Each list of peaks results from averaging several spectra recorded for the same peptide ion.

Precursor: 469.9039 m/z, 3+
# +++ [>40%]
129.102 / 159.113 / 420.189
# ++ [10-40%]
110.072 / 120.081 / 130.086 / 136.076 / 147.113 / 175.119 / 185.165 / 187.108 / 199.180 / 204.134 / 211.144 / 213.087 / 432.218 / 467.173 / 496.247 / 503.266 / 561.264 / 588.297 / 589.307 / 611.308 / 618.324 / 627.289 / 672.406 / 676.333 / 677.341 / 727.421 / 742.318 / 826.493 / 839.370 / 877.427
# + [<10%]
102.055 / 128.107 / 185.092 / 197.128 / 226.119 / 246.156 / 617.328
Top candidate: SVTDKPSLLC(cam)C(cam)K - high
Chemical formula: C58H102N16O20S2
Monoisotopic mass: 1406.6898 Da
Intensity explained: 39%
Bonds covered: 5 of 11
Order not shown by the fragments: S1-V2, T3-D4, P6-L9
Annotated peaks: 147.113 is y1 +K; 467.173 is y3 +C(cam)C(cam); 877.427 is y7; 503.266 is y8^2+ +K; 611.308 is y10^2+ +TD; 187.108 is b2 +SV; 129.102 is y1-H2O; 130.086 is y1-NH3; 159.113 is a2

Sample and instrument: This sample is of Escherichia coli origin. MS/MS fragmentation: HCD.